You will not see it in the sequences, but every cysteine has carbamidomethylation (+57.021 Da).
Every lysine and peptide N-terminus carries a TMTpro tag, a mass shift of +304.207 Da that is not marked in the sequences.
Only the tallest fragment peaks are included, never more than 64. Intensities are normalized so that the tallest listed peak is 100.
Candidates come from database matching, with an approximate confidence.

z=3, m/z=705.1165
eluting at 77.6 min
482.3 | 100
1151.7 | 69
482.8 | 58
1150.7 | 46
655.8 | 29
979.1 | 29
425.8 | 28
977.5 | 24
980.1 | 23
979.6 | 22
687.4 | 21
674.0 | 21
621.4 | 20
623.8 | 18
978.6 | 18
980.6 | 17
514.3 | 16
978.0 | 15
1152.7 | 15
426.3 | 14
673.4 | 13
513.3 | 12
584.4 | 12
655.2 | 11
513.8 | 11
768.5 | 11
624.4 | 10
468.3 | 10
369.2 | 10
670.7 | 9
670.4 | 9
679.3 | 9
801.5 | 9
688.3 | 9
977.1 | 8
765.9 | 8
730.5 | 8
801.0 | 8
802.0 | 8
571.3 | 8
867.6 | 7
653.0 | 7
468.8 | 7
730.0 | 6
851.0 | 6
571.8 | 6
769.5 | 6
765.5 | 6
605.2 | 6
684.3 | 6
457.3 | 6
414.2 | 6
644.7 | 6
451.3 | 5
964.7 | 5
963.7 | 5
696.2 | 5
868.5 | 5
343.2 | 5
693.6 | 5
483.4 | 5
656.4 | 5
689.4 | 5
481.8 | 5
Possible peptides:
1. KLIPGEVIAAVPAAR, near certain, 99%
Chemical formula: C85[13C]14H171N21[15N]4O24 | Theoretical neutral mass: 2112.3280 Da | Intensity explained: 29% | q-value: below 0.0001 | Source protein: Putative integral membrane protein (KY5_4657c, A0A291QE11) | Protein positions: 34-48 | Observed mass: 2112.328 Da | Residues whose order the peaks leave open: P4-E6, P12-R15
Fragment matches:
| m/z | ion |
|---|---|
| 414.2 | y(4) |
| 513.3 | y(5) |
| 584.4 | y(6) |
| 655.2 | y(7) |
| 768.5 | y(8) |
| 867.6 | y(9) |
| 1150.7 | y(12) |
| 369.2 | b(1)++ |
| 963.7 | b(3) |
| 482.3 | b(3)++ |
| 673.4 | b(7)++ |
| 730.5 | b(8)++ |
| 765.9 | b(9)++ |
| 801.5 | b(10)++ |
| 769.5 | y(8) iso1 |
| 868.5 | y(9) iso1 |

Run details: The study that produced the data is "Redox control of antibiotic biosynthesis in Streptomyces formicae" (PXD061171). Species of origin: Streptomyces formicae. Sample details: material: whole-cell biomass; medium: SFM agar; time: 5 days growth. Digestion of the proteins employed trypsin. Acquisition: CID on Orbitrap Eclipse. Fragment m/z values are accurate only to about 0.5.